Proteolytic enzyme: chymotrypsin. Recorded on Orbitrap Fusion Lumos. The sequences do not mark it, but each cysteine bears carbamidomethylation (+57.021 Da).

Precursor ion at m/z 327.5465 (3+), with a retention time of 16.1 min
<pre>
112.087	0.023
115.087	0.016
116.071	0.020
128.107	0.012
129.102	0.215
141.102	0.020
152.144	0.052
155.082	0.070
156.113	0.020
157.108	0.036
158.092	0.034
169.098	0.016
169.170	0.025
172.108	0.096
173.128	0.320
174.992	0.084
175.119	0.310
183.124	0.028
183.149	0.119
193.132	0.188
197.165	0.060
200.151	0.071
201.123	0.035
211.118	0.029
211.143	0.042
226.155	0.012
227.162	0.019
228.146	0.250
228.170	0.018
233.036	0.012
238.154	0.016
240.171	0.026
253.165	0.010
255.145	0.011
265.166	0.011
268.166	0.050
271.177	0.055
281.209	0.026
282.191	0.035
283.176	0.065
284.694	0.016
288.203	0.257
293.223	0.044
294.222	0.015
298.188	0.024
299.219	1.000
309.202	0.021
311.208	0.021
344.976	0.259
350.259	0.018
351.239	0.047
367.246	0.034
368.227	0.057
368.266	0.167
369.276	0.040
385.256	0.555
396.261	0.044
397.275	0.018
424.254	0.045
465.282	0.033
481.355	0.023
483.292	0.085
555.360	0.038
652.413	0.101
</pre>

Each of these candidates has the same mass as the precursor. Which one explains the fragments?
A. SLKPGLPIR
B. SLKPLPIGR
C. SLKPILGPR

A, that is, SLKPGLPIR. Matched b and y ion counts: 8 for A, 4 for B and 4 for C.

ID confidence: very strong
Fragment matches: y3 (385.256) | a2 (173.128) | y1 (175.119) | y2 (288.203) | y3++ (193.132) | y6 (652.413) | b5 (483.292) | int(KPG) (283.176) | y3-NH3 (368.227) | y2-NH3 (271.177) | int(PGL) (268.166) | int(LKPG) (396.261) | y5 (555.360) | y1-H2O (157.108) | b2 (201.123) | y3-H2O (367.246) | y1-NH3 (158.092) | b5-H2O (465.282) | immonium R-NH3 (112.087) | b3-H2O (311.208)